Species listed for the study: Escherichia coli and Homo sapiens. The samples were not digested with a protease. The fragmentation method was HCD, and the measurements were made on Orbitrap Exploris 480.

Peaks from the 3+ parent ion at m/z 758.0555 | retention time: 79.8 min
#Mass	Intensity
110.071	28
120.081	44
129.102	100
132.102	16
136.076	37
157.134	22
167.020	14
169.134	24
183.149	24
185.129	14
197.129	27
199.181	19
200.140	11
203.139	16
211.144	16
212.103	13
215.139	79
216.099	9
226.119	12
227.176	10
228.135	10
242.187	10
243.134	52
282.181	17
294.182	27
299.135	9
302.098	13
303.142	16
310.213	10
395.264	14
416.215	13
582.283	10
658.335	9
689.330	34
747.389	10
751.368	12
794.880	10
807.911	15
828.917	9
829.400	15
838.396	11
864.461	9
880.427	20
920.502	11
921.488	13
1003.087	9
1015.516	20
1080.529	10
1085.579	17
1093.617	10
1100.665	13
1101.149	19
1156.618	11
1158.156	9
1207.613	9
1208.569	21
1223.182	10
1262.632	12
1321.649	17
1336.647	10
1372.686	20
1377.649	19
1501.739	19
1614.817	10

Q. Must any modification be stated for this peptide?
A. No reportable modification.

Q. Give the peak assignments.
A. 294.182 y2, 1085.579 y8, 1156.618 y9, 1372.686 y11, 1501.739 y12, 751.368 y12++, 1614.817 y13, 807.911 y13++, 864.461 y14++, 921.488 y15++, 1015.516 y17++, 243.134 b2, 658.335 b6, 215.139 a2, 416.215 int(STNL), 120.081 immonium F, 136.076 immonium Y

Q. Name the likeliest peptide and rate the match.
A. LESTNLLESEAPRDYFLKF - 0.99

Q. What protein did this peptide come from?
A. E3 ubiquitin-protein ligase TRIM47 (TRIM47, Q96LD4, Homo sapiens), residues 408 to 426.

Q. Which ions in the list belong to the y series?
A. y2, y8, y9, y11, y12, y13, y14, y15 and y17.